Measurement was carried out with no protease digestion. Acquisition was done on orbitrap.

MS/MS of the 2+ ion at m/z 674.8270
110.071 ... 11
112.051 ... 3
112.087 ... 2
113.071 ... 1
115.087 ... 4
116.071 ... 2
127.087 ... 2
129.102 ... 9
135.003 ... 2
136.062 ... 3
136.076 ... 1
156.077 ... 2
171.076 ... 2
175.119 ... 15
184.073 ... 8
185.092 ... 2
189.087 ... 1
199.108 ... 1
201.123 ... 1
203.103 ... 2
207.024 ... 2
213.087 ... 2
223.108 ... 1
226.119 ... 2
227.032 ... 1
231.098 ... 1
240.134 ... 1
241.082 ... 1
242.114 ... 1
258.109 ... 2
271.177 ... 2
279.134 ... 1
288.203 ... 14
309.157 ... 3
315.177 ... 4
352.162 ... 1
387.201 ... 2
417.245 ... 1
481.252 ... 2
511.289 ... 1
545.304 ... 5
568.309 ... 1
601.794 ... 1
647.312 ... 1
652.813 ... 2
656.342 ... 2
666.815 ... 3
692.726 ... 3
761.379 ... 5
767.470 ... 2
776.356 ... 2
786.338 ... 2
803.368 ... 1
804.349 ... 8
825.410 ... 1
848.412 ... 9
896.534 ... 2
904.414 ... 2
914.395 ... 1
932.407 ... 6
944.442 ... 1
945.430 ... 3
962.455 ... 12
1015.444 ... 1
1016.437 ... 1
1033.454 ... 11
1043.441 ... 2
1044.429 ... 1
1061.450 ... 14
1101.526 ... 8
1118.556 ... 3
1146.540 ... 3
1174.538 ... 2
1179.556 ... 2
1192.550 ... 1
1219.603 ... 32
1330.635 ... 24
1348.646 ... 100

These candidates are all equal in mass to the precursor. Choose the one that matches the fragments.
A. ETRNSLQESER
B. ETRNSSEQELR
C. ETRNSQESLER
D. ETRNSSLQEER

B

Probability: 0.99
Fragment assignments: immonium R-17 (112.087); y1 (175.119); a2 (203.103); b2-18 (213.087); b2 (231.098); y2-17 (271.177); y2 (288.203); b3 (387.201); y3 (417.245); y4 (545.304); y10-17^2+ (601.794); y5-18 (656.342); y6 (761.379); a7 (776.356); b7-18 (786.338); b7 (804.349); y7 (848.412); a8 (904.414); b8-18 (914.395); b8 (932.407); y8-18 (944.442); y8-17 (945.430); y8 (962.455); a9 (1033.454); b9-18 (1043.441); b9-17 (1044.429); b9 (1061.450); y9-17 (1101.526); y9 (1118.556); a10 (1146.540); b10 (1174.538); y10 (1219.603); precursor (1348.646)